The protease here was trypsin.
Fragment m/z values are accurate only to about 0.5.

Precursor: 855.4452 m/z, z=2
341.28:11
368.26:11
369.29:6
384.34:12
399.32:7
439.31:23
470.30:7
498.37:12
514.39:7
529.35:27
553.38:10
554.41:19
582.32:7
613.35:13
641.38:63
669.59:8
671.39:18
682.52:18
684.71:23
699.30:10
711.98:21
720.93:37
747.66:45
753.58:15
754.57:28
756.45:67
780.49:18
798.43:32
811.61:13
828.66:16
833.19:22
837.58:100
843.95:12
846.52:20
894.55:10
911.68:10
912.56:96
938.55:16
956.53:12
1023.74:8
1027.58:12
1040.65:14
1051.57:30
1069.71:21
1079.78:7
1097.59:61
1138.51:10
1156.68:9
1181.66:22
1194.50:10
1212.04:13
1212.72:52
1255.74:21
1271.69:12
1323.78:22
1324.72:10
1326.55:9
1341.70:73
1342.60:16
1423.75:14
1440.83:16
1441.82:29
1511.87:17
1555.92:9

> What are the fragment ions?
a4 341.28; y3 368.26; b4 369.29; y4 439.31; a5 470.30; b5 498.37; y5 554.41; b6 613.35; y6 641.38; y13++ 671.39; y14++ 720.93; y15-H2O++ 747.66; y7 754.57; y15++ 756.45; b8-H2O 780.49; b8 798.43; p-H2O++ 846.52; y9-H2O 894.55; y9 912.56; b10-H2O 938.55; b10 956.53; y10-NH3 1023.74; y10 1040.65; b11-H2O 1051.57; b11 1069.71; y11-H2O 1079.78; y11 1097.59; b12 1156.68; y12 1212.72; b13 1271.69; y13 1341.70; y13 M+1 1342.60; b15-H2O or y14-NH3 1423.75; y14 1440.83; b15 1441.82; y15 1511.87; b16 1555.92

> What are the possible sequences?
{"VVAVEDGQGTLSDAVNK(+8.01)": 0.99}